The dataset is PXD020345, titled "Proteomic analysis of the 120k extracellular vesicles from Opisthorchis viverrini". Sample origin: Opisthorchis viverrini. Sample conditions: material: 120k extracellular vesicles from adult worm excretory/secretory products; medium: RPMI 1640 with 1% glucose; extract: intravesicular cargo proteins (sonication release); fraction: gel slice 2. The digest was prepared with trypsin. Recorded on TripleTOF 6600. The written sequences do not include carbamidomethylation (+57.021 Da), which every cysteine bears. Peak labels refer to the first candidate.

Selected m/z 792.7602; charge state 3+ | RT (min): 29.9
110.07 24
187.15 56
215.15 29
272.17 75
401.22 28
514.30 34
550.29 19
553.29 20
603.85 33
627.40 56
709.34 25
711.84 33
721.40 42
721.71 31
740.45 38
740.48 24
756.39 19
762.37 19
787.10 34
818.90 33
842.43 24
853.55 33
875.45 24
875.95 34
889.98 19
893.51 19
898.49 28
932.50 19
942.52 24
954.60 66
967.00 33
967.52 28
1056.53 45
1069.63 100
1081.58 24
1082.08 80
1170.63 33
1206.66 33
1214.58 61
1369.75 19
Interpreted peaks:
m/z 272.17: y(2)
m/z 401.22: y(3)
m/z 514.30: y(4)
m/z 627.40: y(5)
m/z 740.45: y(6)
m/z 853.55: y(7)
m/z 954.60: y(8)
m/z 1069.63: y(9)
m/z 1206.66: y(10)
m/z 603.85: y(10)++
m/z 1369.75: y(11)
m/z 898.49: y(15)++
m/z 967.00: y(16)++
m/z 1081.58: y(19)++
m/z 215.15: b(2)
m/z 709.34: b(7)
m/z 893.51: b(9)
m/z 1170.63: b(11)
m/z 711.84: b(13)++
m/z 762.37: b(14)++
m/z 818.90: b(15)++
m/z 875.45: b(16)++
m/z 889.98: y(15)-NH3++
m/z 187.15: a(2)
m/z 787.10: precursor-NH3+++
m/z 110.07: H immonium
m/z 875.95: b(16)++ isotope
m/z 967.52: y(16)++ isotope
Likeliest peptide: TLSAAHQIANYHDTLLLLEPR (99%)
Chemical formula: C106H170N30O32
Monoisotopic mass: 2375.2597 Da
Bond coverage: 15 of 20
Precursor neutral mass: 2375.259 Da